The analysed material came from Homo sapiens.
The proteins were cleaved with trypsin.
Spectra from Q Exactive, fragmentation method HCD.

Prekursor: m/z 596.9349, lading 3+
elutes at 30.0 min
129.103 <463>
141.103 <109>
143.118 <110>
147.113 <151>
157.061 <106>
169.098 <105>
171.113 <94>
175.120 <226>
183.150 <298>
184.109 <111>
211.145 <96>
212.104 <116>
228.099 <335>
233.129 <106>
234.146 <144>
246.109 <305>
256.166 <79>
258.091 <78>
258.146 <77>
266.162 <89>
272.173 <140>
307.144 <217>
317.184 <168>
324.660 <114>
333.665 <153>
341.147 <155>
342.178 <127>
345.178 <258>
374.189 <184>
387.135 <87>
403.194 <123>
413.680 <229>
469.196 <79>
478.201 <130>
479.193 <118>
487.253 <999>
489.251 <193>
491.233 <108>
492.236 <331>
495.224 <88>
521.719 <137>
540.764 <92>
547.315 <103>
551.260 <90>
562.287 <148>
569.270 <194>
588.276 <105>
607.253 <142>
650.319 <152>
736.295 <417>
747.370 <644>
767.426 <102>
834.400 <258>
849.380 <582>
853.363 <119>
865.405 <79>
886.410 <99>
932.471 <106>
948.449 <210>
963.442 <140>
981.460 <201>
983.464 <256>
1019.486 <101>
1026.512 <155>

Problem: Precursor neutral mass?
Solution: 1787.783 Da, obtained as 3 × (m/z − 1.00728).

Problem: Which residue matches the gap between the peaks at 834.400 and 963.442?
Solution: The gap is 129.042, which matches glutamate (E), residue mass 129.043.

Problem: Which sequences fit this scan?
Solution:
#1 HKSESPC(cam)ESPYPNEK (prob. 99%)

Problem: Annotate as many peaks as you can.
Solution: 129.103 (y1-H2O), 147.113 (y1), 258.146 (y2-H2O), 266.162 (b2), 324.660 (b6-H2O^2+), 333.665 (b6^2+), 341.147 (PNE internal), 345.178 (KSE internal), 374.189 (y6^2+), 387.135 (PC(cam)E internal), 413.680 (b7^2+), 469.196 (b8-H2O^2+), 478.201 (b8^2+), 487.253 (y4), 521.719 (b9^2+), 551.260 (b5-H2O), 569.270 (b5), 650.319 (y5), 747.370 (y6), 834.400 (y7), 963.442 (y8)

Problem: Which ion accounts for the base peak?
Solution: The m/z 487.253 peak is y4, meaning the last 4 residues (PNEK), charge 1+.